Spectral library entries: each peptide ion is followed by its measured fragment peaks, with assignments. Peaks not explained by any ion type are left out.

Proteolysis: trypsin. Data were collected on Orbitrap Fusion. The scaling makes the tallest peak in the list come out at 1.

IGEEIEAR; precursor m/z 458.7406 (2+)
{102.055, 0.046}(immonium E) {143.118, 0.068}(a2) {158.093, 0.012}(y1-NH3)
{159.076, 0.018}(int(GE-CO)) {171.112, 0.223}(b2) {175.119, 0.069}(y1)
{187.071, 0.064}(int(GE)) {229.129, 0.016}(y2-NH3) {241.082, 0.024}(int(EE-H2O))
{243.133, 0.016}(int(EI)) {244.645, 0.027}(y4^2) {246.156, 0.228}(y2)
{259.092, 0.032}(int(EE)) {272.160, 0.015}(a3) {300.155, 0.063}(b3)
{316.113, 0.063}(int(GEE)) {357.189, 0.015}(y3-H2O) {358.172, 0.012}(y3-NH3)
{375.198, 0.179}(y3) {401.204, 0.016}(a4) {411.187, 0.011}(b4-H2O)
{429.198, 0.048}(b4) {449.736, 0.012}(parent-H2O^2) {488.282, 0.255}(y4)
{599.314, 0.035}(y5-H2O) {617.324, 0.296}(y5) {728.356, 0.031}(y6-H2O)
{746.367, 0.267}(y6) {785.377, 0.058}(y7-H2O) {803.388, 1.000}(y7)
Probability: 99%

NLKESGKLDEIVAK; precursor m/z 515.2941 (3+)
{130.086, 0.127}(y1-NH3) {147.112, 0.215}(y1) {200.139, 0.679}(a2)
{218.150, 0.263}(y2) {228.134, 0.136}(b2) {317.218, 0.119}(y3)
{430.302, 0.092}(y4) {477.280, 0.100}(y13^3) {509.619, 0.486}(parent-NH3^3)
{530.300, 0.307}(y10^2) {559.345, 0.175}(y5) {585.822, 0.193}(y11-H2O^2)
{594.827, 0.337}(y11^2) {614.331, 0.093}(b11^2) {649.867, 0.114}(y12-H2O^2)
{658.874, 1.000}(y12^2) {674.371, 0.431}(y6) {715.415, 0.219}(y13^2)
{757.418, 0.130}(b7) {787.455, 0.312}(y7)
Probability: 99%